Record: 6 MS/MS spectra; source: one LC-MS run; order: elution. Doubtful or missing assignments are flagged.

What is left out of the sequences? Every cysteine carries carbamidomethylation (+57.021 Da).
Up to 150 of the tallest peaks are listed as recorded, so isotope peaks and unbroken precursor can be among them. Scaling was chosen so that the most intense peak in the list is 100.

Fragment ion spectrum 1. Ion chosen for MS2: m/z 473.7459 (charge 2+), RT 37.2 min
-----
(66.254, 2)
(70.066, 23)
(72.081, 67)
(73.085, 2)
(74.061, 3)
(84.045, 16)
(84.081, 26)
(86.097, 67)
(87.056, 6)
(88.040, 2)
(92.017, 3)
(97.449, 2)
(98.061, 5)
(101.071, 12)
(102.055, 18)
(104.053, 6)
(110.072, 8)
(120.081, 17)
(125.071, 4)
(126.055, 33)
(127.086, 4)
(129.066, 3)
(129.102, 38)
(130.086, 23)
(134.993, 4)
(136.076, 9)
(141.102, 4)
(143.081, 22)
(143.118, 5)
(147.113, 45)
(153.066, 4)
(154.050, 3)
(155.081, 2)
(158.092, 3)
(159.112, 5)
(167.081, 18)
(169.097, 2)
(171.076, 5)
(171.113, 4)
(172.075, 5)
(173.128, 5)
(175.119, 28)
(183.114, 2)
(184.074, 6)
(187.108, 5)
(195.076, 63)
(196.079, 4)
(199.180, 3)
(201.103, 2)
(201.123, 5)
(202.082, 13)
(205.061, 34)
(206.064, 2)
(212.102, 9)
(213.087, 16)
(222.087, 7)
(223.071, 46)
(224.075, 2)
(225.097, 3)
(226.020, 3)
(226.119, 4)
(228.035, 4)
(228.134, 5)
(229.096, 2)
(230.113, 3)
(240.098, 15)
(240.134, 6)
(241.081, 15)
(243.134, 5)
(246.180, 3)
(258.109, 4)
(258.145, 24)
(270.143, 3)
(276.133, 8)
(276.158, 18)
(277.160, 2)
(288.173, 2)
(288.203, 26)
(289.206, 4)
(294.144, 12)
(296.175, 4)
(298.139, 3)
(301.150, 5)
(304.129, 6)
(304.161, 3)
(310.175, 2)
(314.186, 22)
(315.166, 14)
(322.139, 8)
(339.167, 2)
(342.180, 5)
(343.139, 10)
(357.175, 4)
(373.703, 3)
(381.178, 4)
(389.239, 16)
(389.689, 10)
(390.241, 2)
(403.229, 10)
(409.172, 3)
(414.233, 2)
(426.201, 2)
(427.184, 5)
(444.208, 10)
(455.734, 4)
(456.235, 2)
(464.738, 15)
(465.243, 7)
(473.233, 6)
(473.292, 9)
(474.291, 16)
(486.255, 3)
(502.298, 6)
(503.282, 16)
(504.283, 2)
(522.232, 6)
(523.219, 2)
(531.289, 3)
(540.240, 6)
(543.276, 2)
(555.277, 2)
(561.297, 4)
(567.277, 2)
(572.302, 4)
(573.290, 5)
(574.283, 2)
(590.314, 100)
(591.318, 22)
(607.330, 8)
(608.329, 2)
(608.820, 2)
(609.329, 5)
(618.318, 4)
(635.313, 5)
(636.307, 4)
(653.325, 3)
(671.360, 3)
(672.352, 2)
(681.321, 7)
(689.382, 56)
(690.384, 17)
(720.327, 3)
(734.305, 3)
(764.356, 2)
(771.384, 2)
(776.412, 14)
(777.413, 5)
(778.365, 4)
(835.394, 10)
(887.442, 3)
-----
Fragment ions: 147.113 [y1 +K] | 276.158 [y2 +E] | 503.282 [y4 +LN] | 590.314 [y5 +S] | 228.134 [b2 +QV] | 357.175 [b3 +E] | 444.208 [b4 +S] | 129.102 [y1-H2O] | 130.086 [y1-NH3] | 258.145 [y2-H2O] | 486.255 [y4-NH3] | 572.302 [y5-H2O] | 573.290 [y5-NH3] | 339.167 [b3-H2O] | 426.201 [b4-H2O] | 427.184 [b4-NH3] | 653.325 [b6-H2O] | 101.071 [a1] | 464.738 [precursor-H2O^2+] | 315.166 [int(SLN)] | 72.081 [Imm-V] | 84.045 [Imm-E-H2O] | 84.081 [Imm-K-NH3] | 86.097 [Imm-L/I] | 87.056 [Imm-N] | 102.055 [Imm-E] | 73.085 [Imm-V M+1] | 277.160 [y2 M+1] | 465.243 [precursor-H2O^2+ M+1] | 504.283 [y4 M+1] | 591.318 [y5 M+1]
Proposed peptide: QVESLNEK
Probability correct: 30%
Lower-ranked matches: QVESNLEK (10%); other (60%)

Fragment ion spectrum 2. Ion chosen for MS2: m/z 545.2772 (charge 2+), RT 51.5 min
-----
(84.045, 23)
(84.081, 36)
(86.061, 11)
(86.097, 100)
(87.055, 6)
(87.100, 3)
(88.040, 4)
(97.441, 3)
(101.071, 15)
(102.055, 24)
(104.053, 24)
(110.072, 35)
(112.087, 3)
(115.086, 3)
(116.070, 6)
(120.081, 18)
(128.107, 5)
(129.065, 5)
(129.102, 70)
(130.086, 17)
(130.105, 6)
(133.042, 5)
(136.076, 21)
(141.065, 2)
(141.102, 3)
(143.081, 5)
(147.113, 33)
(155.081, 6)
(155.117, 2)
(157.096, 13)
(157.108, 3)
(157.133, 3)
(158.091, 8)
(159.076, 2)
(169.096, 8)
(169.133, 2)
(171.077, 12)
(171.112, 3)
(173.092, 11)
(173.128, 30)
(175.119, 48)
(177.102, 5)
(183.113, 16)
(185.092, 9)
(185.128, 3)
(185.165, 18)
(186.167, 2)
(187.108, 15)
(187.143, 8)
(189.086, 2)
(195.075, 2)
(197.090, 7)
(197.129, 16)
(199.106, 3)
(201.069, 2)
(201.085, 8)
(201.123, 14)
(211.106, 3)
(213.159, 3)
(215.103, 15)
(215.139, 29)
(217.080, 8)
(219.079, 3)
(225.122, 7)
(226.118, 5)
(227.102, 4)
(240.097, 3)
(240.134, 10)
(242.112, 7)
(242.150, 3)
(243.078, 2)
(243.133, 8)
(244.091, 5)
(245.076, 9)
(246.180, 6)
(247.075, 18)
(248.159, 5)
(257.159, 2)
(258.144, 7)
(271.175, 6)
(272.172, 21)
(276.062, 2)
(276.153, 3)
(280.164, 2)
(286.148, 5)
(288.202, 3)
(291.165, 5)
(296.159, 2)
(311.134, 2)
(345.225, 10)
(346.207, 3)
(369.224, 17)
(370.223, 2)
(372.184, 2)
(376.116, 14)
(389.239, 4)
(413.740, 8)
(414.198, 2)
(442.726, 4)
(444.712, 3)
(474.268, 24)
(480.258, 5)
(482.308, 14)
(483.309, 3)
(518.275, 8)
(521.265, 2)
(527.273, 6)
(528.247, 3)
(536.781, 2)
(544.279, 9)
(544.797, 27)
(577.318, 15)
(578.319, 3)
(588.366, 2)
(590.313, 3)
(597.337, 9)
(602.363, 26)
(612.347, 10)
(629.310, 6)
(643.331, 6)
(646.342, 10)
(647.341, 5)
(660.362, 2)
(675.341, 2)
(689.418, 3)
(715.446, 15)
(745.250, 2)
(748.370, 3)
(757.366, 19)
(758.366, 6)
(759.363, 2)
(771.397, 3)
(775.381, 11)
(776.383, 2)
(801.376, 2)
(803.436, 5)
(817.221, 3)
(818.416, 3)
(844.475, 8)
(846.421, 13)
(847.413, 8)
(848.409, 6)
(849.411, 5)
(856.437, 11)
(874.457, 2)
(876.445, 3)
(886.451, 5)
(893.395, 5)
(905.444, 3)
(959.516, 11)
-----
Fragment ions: no assignments
Proposed peptide: unknown

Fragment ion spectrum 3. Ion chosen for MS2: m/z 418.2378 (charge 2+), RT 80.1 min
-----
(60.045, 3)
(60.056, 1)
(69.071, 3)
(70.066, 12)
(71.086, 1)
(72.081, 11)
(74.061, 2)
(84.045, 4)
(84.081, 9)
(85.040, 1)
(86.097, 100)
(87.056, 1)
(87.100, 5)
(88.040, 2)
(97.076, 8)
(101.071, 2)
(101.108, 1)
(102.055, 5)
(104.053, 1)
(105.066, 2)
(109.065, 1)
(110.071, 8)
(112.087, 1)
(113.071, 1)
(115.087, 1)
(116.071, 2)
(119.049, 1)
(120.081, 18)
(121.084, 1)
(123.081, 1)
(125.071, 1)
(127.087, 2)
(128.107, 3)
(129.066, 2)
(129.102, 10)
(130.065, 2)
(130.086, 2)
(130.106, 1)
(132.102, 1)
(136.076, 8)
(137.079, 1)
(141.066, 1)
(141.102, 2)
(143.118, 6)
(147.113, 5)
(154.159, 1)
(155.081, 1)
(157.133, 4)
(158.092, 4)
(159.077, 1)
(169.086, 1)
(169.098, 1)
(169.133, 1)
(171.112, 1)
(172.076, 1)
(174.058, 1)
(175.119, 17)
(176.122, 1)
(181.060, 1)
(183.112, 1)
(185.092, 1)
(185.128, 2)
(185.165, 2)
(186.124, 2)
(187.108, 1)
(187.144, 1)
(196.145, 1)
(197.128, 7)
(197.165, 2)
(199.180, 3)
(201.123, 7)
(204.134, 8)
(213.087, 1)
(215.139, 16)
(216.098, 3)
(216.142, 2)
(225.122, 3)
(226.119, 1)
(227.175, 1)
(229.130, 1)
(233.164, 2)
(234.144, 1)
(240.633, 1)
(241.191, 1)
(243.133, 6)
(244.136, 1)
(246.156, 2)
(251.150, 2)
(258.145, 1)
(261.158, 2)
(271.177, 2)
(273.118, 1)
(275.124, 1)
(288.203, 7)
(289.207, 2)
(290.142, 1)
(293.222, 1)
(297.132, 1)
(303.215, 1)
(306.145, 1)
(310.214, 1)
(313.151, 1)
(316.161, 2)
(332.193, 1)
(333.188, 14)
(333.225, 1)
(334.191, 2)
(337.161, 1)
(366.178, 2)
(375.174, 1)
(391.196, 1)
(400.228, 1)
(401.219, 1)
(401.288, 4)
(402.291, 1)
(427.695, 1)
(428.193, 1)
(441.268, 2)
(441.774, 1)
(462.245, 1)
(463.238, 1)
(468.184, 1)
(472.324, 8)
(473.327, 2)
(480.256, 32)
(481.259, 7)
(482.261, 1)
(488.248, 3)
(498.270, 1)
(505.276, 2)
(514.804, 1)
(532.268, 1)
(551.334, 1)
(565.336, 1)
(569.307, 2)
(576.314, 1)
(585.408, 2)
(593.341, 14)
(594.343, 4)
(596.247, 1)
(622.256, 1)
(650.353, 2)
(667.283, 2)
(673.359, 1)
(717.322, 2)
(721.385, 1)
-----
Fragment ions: 175.119 [y1 +R] | 246.156 [y2 +A] | 333.188 [y3 +S] | 480.256 [y4 +F] | 240.633 [y4^2+] | 593.341 [y5 +I] | 243.133 [b2 +EL] | 158.092 [y1-NH3] | 229.130 [y2-NH3] | 316.161 [y3-NH3] | 462.245 [y4-H2O] | 576.314 [y5-NH3] | 225.122 [b2-H2O] | 102.055 [a1] | 215.139 [a2] | 141.066 [int(SA-H2O)] | 159.077 [int(SA)] | 199.180 [int(LI-CO)] | 227.175 [int(LI)] | 233.164 [int(IF-CO)] | 261.158 [int(IF)] | 306.145 [int(FSA)] | 60.045 [Imm-S] | 84.045 [Imm-E-H2O] | 86.097 [Imm-L/I] | 112.087 [Imm-R-NH3] | 120.081 [Imm-F] | 87.100 [Imm-L/I M+1] | 121.084 [Imm-F M+1] | 176.122 [y1 M+1] | 216.142 [a2 M+1] | 244.136 [b2 M+1] | 334.191 [y3 M+1] | 481.259 [y4 M+1] | 482.261 [y4 M+2] | 594.343 [y5 M+1]
Proposed peptide: ELIFSAR
Probability correct: 85%
Lower-ranked matches: other (15%)
Modifications: none
Chemical formula: C38H62N10O11
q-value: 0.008
Order not fixed by the main ion series: E1-L2

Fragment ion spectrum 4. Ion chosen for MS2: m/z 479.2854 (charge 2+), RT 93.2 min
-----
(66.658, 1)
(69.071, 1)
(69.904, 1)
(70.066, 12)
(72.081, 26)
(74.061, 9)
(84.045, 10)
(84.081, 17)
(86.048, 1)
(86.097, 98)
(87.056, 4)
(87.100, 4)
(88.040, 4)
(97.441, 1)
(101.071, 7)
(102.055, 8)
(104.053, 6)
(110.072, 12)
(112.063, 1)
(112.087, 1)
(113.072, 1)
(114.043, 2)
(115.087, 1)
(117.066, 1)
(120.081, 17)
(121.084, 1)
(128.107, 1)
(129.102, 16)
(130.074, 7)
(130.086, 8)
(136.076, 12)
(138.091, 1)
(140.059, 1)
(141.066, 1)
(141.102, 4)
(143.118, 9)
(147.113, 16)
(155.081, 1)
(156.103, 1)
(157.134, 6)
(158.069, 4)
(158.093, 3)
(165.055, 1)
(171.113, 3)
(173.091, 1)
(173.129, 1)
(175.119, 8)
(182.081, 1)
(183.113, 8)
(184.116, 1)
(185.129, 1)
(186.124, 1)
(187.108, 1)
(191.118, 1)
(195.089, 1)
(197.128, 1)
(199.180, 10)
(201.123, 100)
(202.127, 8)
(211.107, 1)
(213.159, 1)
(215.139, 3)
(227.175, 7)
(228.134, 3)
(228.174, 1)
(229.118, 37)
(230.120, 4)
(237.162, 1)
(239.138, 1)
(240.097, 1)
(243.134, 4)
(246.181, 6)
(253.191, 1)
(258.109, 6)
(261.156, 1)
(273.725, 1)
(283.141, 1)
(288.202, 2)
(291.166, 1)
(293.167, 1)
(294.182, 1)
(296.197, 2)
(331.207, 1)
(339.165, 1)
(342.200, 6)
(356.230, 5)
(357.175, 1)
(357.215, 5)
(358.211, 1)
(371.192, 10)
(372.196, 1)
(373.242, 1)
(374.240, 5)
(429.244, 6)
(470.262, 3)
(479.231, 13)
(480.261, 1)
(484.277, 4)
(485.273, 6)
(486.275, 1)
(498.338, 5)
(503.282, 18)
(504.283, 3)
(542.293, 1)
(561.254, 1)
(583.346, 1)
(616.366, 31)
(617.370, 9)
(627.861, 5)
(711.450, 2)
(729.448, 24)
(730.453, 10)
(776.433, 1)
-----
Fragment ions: 147.113 [y1 +K] | 246.181 [y2 +V] | 374.240 [y3 +Q] | 503.282 [y4 +E] | 616.366 [y5 +L] | 729.448 [y6 +L] | 229.118 [b2 +DL] | 342.200 [b3 +L] | 129.102 [y1-H2O] | 130.086 [y1-NH3] | 356.230 [y3-H2O] | 357.215 [y3-NH3] | 485.273 [y4-H2O] | 211.107 [b2-H2O] | 88.040 [a1] | 201.123 [a2] | 199.180 [int(LL-CO)] | 215.139 [int(LE-CO)] | 227.175 [int(LL)] | 228.134 [int(QV)] | 240.097 [int(EQ-H2O)] | 243.134 [int(LE)] | 258.109 [int(EQ)] | 339.165 [int(EQV-H2O)] | 357.175 [int(EQV)] | 371.192 [int(LEQ)] | 470.262 [int(LEQV)] | 484.277 [int(LLEQ)] | 72.081 [Imm-V] | 84.045 [Imm-E-H2O] | 84.081 [Imm-K-NH3] | 86.097 [Imm-L/I] | 101.071 [Imm-Q] | 102.055 [Imm-E] | 87.100 [Imm-L/I M+1] | 202.127 [a2 M+1] | 230.120 [b2 M+1] | 372.196 [int(LEQ) M+1] | 486.275 [y4-H2O M+1] | 504.283 [y4 M+1] | 617.370 [y5 M+1] | 730.453 [y6 M+1]
Proposed peptide: DLLLEQVK
Probability correct: 95%
Modifications: none
Chemical formula: C43H76N10O14
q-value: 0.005
Order not fixed by the main ion series: D1-L2

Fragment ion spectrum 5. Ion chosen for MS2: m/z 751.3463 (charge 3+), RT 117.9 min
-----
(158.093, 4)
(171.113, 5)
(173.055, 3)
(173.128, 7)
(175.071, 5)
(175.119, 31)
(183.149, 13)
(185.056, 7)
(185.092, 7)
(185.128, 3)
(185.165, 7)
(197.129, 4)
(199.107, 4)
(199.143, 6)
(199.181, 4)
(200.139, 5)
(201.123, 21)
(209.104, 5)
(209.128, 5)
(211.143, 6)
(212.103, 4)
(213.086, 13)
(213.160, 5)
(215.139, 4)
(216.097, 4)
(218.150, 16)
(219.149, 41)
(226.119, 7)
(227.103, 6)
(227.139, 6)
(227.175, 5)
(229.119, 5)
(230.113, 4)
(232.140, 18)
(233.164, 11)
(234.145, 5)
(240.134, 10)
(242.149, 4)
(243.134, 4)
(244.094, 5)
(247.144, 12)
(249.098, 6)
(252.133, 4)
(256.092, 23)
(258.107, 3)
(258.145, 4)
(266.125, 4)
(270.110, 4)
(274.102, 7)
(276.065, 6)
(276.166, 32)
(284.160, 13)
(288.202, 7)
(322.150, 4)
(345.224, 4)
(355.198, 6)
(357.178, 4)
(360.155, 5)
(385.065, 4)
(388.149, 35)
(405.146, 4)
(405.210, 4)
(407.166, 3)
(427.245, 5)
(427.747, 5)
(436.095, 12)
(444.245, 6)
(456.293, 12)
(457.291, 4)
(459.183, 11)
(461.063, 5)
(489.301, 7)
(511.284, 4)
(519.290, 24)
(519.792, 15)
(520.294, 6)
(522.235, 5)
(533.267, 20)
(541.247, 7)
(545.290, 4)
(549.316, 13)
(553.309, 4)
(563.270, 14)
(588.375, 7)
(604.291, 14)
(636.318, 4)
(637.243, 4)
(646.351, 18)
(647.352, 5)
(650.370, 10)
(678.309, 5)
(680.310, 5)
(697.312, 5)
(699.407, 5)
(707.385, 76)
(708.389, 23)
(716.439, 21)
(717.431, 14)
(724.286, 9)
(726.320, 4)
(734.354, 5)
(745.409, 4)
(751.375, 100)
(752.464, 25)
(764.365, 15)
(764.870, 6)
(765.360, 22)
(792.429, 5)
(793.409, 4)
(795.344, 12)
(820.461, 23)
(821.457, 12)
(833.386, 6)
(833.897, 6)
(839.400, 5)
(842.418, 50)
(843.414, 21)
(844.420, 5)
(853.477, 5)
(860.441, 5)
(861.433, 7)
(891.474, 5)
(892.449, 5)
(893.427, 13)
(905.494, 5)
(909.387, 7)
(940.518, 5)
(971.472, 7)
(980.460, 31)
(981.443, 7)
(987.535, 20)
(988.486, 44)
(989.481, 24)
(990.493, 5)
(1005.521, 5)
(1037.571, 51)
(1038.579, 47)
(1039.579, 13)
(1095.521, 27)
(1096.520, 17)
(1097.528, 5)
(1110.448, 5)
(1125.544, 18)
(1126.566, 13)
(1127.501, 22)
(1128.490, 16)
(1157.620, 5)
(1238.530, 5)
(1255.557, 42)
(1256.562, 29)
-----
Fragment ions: no assignments
Proposed peptide: unidentified

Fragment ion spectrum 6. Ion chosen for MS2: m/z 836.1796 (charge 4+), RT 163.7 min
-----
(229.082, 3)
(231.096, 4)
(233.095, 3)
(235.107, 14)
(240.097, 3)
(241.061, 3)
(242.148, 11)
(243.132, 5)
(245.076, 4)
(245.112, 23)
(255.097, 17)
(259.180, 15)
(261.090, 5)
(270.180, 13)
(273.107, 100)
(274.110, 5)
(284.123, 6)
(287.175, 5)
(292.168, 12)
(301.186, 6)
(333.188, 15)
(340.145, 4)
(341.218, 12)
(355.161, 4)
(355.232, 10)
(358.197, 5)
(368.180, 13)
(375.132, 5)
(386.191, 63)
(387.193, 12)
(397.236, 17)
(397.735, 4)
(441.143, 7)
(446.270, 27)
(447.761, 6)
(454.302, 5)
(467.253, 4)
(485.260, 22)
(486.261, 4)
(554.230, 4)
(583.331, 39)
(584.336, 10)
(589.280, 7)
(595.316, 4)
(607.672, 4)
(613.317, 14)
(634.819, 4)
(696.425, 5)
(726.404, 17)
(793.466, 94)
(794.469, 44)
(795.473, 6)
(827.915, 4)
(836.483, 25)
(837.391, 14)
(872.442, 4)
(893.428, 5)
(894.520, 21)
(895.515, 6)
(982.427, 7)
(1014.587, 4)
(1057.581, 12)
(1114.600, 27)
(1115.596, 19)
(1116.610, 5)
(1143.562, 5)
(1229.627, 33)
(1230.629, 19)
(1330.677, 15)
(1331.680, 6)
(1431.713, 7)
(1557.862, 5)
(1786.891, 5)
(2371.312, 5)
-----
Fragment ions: no assignments
Proposed peptide: no confident match

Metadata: Material from Mus musculus was analysed. The sample: material: whole brain lysate immunoprecipitate; treatment: anti-Gαo IP, GDP; dose: 100 µM nucleotide; extract: gel plug in-gel tryptic digest. The proteins underwent trypsin digestion. The spectra were recorded on Q Exactive Plus.